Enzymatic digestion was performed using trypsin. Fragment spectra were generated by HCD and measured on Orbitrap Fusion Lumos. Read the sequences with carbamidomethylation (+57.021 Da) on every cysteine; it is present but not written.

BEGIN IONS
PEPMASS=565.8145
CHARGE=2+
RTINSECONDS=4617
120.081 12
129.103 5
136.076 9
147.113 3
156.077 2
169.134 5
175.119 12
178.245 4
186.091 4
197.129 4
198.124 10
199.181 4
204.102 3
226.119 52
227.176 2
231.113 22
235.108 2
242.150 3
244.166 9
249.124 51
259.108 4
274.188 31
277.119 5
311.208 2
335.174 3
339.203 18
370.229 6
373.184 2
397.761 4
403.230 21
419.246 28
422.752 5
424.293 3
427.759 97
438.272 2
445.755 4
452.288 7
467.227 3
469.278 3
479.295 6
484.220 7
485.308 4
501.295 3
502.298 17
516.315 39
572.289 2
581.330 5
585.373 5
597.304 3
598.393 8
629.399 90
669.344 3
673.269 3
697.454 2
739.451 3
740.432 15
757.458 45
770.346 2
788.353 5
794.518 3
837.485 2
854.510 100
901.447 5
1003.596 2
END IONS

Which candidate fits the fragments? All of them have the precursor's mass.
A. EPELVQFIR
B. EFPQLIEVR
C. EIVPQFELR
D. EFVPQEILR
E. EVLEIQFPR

B, EFPQLIEVR.

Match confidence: 0.99
Assignments:
* 120.08 = immonium F
* 175.12 = y1
* 198.12 = PQ-CO internal
* 199.18 = LI-CO internal
* 226.12 = PQ internal
* 227.18 = LI internal
* 242.15 = QL internal
* 249.12 = a2
* 259.11 = b2-H2O
* 274.19 = y2
* 277.12 = b2
* 339.20 = PQL internal
* 370.23 = y6-H2O²⁺
* 403.23 = y3
* 419.25 = y7-NH3²⁺
* 427.76 = y7²⁺
* 452.29 = PQLI internal
* 484.22 = b4-H2O
* 501.30 = y8²⁺
* 516.32 = y4
* 581.33 = PQLIE internal
* 597.30 = b5-H2O
* 629.40 = y5
* 739.45 = y6-H2O
* 740.43 = y6-NH3
* 757.46 = y6
* 837.49 = y7-NH3
* 854.51 = y7
Further peaks fit a co-eluting peptide: SIEHYTGLPVLGALPK/3 at m/z 565.65, with y1 147.11, y2 244.17, b4 467.23, y5 485.31, y6 598.39, b7 788.35, y8 794.52, b8 901.45